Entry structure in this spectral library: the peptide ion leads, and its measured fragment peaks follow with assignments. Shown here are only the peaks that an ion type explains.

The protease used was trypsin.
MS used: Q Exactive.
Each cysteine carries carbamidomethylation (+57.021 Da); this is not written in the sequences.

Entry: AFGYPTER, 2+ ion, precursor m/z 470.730
x 70.065 h 70 ann imm P
x 74.061 h 9 ann imm T
x 102.055 h 13 ann imm E
x 120.081 h 100 ann imm F
x 136.075 h 57 ann imm Y
x 175.119 h 40 ann y1
x 191.118 h 50 ann a2
x 219.112 h 21 ann b2
x 276.134 h 9 ann b3
x 485.235 h 5 ann y4-NH3
x 502.262 h 36 ann y4
x 722.346 h 20 ann y6
How sure: 0.90

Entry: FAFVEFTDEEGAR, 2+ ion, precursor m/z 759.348
x 120.081 h 100 ann imm F
x 158.092 h 4 ann y1-NH3
x 175.119 h 16 ann y1
x 191.118 h 27 ann a2
x 201.123 h 6 ann internal-VE-CO
x 219.113 h 53 ann b2
x 219.149 h 25 ann internal-FV-CO
x 229.118 h 7 ann internal-VE
x 231.112 h 4 ann internal-FT-H2O
x 247.144 h 11 ann internal-FV
x 249.123 h 7 ann internal-FT
x 277.118 h 7 ann internal-EF
x 303.178 h 12 ann y3
x 366.181 h 31 ann b3
x 376.187 h 7 ann internal-FVE
x 432.220 h 9 ann y4
x 437.254 h 6 ann a4
x 465.249 h 3 ann b4
x 561.263 h 25 ann y5
x 676.289 h 13 ann y6
x 777.337 h 33 ann y7
x 906.394 h 4 ann y8-H2O
x 924.405 h 64 ann y8
x 1035.438 h 17 ann y9-H2O
x 1053.450 h 93 ann y9
x 1152.518 h 42 ann y10
x 1299.587 h 15 ann y11
How sure: 0.99

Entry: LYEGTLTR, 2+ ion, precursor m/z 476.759
x 74.060 h 6 ann imm T
x 84.045 h 5 ann imm E-H2O
x 86.097 h 80 ann imm L/I
x 102.055 h 5 ann imm E
x 112.087 h 4 ann imm R-NH3
x 136.076 h 100 ann imm Y
x 158.092 h 6 ann y1-NH3
x 175.119 h 31 ann y1
x 187.144 h 7 ann internal-TL-CO
x 197.128 h 2 ann internal-TL-H2O
x 215.139 h 3 ann internal-TL
x 249.160 h 51 ann a2
x 265.118 h 7 ann internal-YE-CO
x 277.155 h 10 ann b2
x 293.114 h 3 ann internal-YE
x 389.249 h 3 ann y3
x 547.320 h 27 ann y5
x 658.351 h 7 ann y6-H2O
x 676.361 h 46 ann y6
x 839.424 h 6 ann y7
How sure: 0.98

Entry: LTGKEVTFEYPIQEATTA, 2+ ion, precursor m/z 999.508
x 173.092 h 14 ann y2-H2O
x 191.103 h 21 ann y2
x 215.139 h 10 ann b2
x 311.134 h 13 ann internal-QEA-H2O
x 329.145 h 28 ann internal-QEA
x 339.203 h 78 ann internal-PIQ
x 378.165 h 11 ann internal-TFE
x 468.245 h 59 ann internal-PIQE
x 502.266 h 13 ann internal-YPIQ
x 511.288 h 18 ann b5-H2O
x 529.299 h 25 ann b5
x 539.283 h 46 ann internal-PIQEA
x 602.278 h 11 ann y6-H2O
x 610.357 h 10 ann b6-H2O
x 628.367 h 45 ann b6
x 640.332 h 18 ann internal-PIQEAT
x 711.407 h 10 ann b7-H2O
x 729.415 h 28 ann b7
x 812.411 h 13 ann y8-H2O
x 830.425 h 20 ann y8
x 858.478 h 12 ann b8-H2O
x 876.483 h 24 ann b8
x 987.516 h 13 ann b9-H2O
x 993.490 h 18 ann y9
x 1005.526 h 52 ann b9
x 1140.596 h 13 ann a10
x 1150.579 h 35 ann b10-H2O
x 1168.590 h 100 ann b10
x 1378.728 h 33 ann b12
x 1506.793 h 10 ann b13
x 1635.834 h 16 ann b14
How sure: 0.99

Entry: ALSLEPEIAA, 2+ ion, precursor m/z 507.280
x 84.045 h 6 ann imm E-H2O
x 86.097 h 100 ann imm L/I
x 90.054 h 7 ann y1
x 157.133 h 23 ann a2
x 161.092 h 21 ann y2
x 185.128 h 11 ann b2
x 254.150 h 5 ann b3-H2O
x 272.160 h 5 ann b3
x 330.165 h 5 ann internal-SLE
x 340.186 h 12 ann internal-LEP
x 367.234 h 4 ann b4-H2O
x 411.222 h 5 ann internal-PEIA
x 496.277 h 5 ann b5-H2O
x 514.286 h 6 ann b5
How sure: 0.99